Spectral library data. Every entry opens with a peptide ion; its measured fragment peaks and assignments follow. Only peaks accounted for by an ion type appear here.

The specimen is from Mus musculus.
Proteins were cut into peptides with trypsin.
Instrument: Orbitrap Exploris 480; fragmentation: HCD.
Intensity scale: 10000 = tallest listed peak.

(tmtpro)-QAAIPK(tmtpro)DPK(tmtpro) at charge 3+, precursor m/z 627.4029
305.216 : 2142 cleaved tag
433.277 : 1732 b1
451.324 : 1966 y1
504.313 : 1413 b2
530.367 : 501 y2-H2O
548.377 : 10000 y2
575.352 : 5419 b3
596.886 : 1611 y5(2+)
645.394 : 3413 y3-H2O
660.440 : 801 a4
663.405 : 686 y3
666.915 : 3144 b7(2+)
688.437 : 5177 b4
758.482 : 364 internal IPK(tmtpro)D
1192.764 : 1734 y5
1332.827 : 310 b7
Conf.: almost certain, 99%

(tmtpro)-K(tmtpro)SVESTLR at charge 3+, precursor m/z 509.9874
157.110 : 363 y1-H2O
158.094 : 2104 y1-NH3
175.120 : 10000 y1
271.179 : 902 y2-NH3
288.205 : 942 y2
305.216 : 778 cleaved tag
369.264 : 483 b1(2+)
372.226 : 367 y3-NH3
412.781 : 960 b2(2+)
458.275 : 431 y4-H2O
459.259 : 374 y4-NH3
462.316 : 2051 b3(2+)
476.286 : 4025 y4
526.837 : 1787 b4(2+)
561.349 : 849 b5-H2O(2+)
570.353 : 2247 b5(2+)
605.329 : 1024 y5
611.872 : 1004 b6-H2O(2+)
612.373 : 1052 b6-H2O(2+)+i
620.878 : 2354 b6(2+)
704.399 : 600 y6
791.432 : 2555 y7
Conf.: almost certain, 99%

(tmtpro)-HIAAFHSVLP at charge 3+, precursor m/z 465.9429
120.082 : 2812 immonium F
185.130 : 289 internal IA
207.089 : 1885 internal HS-H2O
221.642 : 2714 b1(2+)
225.100 : 1616 internal HS
229.156 : 2139 y2
257.142 : 927 internal FH-CO
278.184 : 1491 b2(2+)
285.137 : 800 internal FH
305.216 : 957 cleaved tag
313.703 : 4082 b3(2+)
324.169 : 313 internal HSV
349.222 : 9097 b4(2+)
354.158 : 630 internal FHS-H2O
356.174 : 452 internal AFH
372.169 : 564 internal FHS
414.281 : 1570 a1
422.757 : 2321 b5(2+)
427.211 : 404 internal AAFH
442.276 : 10000 b1
443.207 : 336 internal AFHS
491.287 : 2848 b6(2+)
525.797 : 7625 b7-H2O(2+)
527.366 : 375 a2
534.803 : 3276 b7(2+)
555.361 : 2000 b2
626.399 : 2662 b3
669.441 : 470 a4
697.436 : 6602 b4
816.510 : 1818 a5
844.506 : 8233 b5
Conf.: highly likely, 95%

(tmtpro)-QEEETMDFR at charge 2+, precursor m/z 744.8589
120.082 : 814 immonium F
157.110 : 186 y1-H2O
158.093 : 544 y1-NH3
175.120 : 1710 y1
235.109 : 210 internal DF-CO
263.105 : 220 internal DF
305.163 : 771 y2-NH3
305.217 : 296 cleaved tag
322.190 : 10000 y2
348.126 : 176 internal TMD
405.281 : 158 a1
420.191 : 324 y3-NH3
433.276 : 861 b1
437.219 : 147 y3
562.321 : 558 b2
669.306 : 737 y5
691.363 : 663 b3
792.414 : 143 a4
798.351 : 279 y6
820.408 : 673 b4
893.461 : 190 a5
903.443 : 169 b5-H2O
909.384 : 142 y7-H2O
921.456 : 541 b5
927.394 : 403 y7
1052.493 : 176 b6
1056.438 : 305 y8
1167.526 : 1460 b7
Conf.: almost certain, 99%

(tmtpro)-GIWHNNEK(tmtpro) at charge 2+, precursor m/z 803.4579
252.111 : 564 internal HN
305.216 : 3005 cleaved tag
324.147 : 1599 internal WH
362.238 : 6950 b1
447.328 : 4607 a2
451.323 : 3830 y1
464.746 : 388 y5-NH3(2+)
473.261 : 1003 y5(2+)
475.323 : 10000 b2
495.198 : 722 internal HNNE
562.355 : 528 y2-H2O
569.299 : 449 b7-H2O(2+)
580.366 : 2547 y2
633.408 : 3164 a3
661.404 : 8279 b3
677.384 : 638 y3-NH3
694.410 : 4426 y3
770.468 : 3343 a4
791.429 : 1399 y4-NH3
794.455 : 718 p-H2O(2+)
794.945 : 1316 p-NH3(2+)
798.464 : 5203 b4
808.454 : 7963 y4
884.511 : 1038 a5
912.507 : 4181 b5
928.488 : 1120 y5-NH3
945.513 : 5922 y5
998.556 : 624 a6
1009.518 : 476 b6-NH3
1026.551 : 1933 b6
1114.570 : 402 y6-NH3
1115.571 : 440 y6-NH3+i
1127.604 : 1155 a7
1131.594 : 3817 y6
1155.594 : 2998 b7
1244.681 : 677 y7
Conf.: almost certain, 99%